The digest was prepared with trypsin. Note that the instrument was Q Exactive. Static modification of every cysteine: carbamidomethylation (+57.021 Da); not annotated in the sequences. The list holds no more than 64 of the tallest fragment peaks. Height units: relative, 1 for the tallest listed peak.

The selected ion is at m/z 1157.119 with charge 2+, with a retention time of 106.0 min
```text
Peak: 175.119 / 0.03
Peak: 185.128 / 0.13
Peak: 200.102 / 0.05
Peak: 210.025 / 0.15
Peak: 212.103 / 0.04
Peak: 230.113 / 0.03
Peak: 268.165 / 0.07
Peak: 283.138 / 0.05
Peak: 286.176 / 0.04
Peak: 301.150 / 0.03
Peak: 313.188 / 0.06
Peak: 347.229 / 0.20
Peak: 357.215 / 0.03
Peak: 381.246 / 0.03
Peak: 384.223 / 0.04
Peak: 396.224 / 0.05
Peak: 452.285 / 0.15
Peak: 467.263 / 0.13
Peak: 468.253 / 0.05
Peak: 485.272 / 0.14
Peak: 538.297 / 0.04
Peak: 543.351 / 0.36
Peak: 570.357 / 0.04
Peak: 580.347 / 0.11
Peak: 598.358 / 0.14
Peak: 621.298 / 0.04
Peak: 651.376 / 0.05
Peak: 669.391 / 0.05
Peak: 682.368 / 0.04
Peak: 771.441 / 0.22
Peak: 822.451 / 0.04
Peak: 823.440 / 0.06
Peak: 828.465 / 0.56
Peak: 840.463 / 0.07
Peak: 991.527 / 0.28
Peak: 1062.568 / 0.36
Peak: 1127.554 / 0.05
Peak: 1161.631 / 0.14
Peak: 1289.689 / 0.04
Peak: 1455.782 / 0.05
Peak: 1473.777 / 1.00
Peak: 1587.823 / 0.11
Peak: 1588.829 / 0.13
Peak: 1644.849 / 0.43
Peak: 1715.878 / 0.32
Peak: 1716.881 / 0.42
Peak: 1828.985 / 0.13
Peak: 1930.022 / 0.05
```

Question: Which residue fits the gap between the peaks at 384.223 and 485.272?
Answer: Observed difference: 101.049. Matching residue: threonine (T). Residue mass: 101.048.

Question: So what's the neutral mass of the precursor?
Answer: It is 2312.223 Da, since (m/z − 1.00728) × 2 gives that value.

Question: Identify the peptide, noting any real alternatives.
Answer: ALAQTLAGNPSQVAYGPMPVTVK
Certainty: 0.99

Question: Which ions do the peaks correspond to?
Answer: 347.229 y3; 543.351 y5; 771.441 y7; 828.465 y8; 991.527 y9; 1062.568 y10; 1161.631 y11; 1289.689 y12; 1473.777 y14; 1587.823 y15; 1644.849 y16; 1715.878 y17; 1828.985 y18; 1930.022 y19; 185.128 b2; 384.223 b4; 485.272 b5; 598.358 b6; 669.391 b7; 840.463 b9; 1455.782 y14-H2O; 467.263 b5-H2O; 468.253 b5-NH3; 580.347 b6-H2O; 651.376 b7-H2O; 822.451 b9-H2O; 823.440 b9-NH3; 570.357 a6; 200.102 AQ internal; 212.103 NP internal; 230.113 QT internal; 268.165 TLA-H2O internal; 283.138 AQT-H2O internal; 286.176 TLA internal; 301.150 AQT internal; 313.188 LAQ internal; 1588.829 y15 iso1; 1716.881 y17 iso1

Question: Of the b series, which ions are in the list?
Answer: b2, b4, b5, b6, b7 and b9.

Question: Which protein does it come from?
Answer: Rubredoxin-NAD(+) reductase (alkT, Q9HTK9), residues 298 to 320.

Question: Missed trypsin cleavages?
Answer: No site was missed.

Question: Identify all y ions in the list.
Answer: y3, y5, y7, y8, y9, y10, y11, y12, y14, y15, y16, y17, y18 and y19.